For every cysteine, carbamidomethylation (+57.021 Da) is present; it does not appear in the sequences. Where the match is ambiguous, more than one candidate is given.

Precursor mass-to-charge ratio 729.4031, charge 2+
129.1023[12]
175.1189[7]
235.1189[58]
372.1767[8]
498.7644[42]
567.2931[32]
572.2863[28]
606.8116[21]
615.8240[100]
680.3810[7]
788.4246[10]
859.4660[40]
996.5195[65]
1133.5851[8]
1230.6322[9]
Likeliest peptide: VKPHHATEQALAR (99%)
Mods: none
Theoretical neutral mass: 1456.7899 Da
Mass error: +1.2 ppm
Share of listed intensity explained: 90%
Cleavages seen: 6 of 12
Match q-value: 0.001
Taxon: Frankia alni
Precursor neutral mass: 1456.792 Da
Stretches of unproven order: V1-K2, T7-A12
Peaks accounted for: 175.12 is y1, 788.42 is y7, 859.47 is y8, 996.52 is y9, 498.76 is y9++, 1133.59 is y10, 567.29 is y10++, 1230.63 is y11, 615.82 is y11++, 606.81 is y11-H2O++, 235.12 is internal-PH, 372.18 is internal-PHH

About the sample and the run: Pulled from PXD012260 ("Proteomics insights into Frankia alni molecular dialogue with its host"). The sample analysed here came from Frankia alni ACN14a. Experimental condition: strain: ACN14a. enzyme=trypsin. The data come from Q Exactive.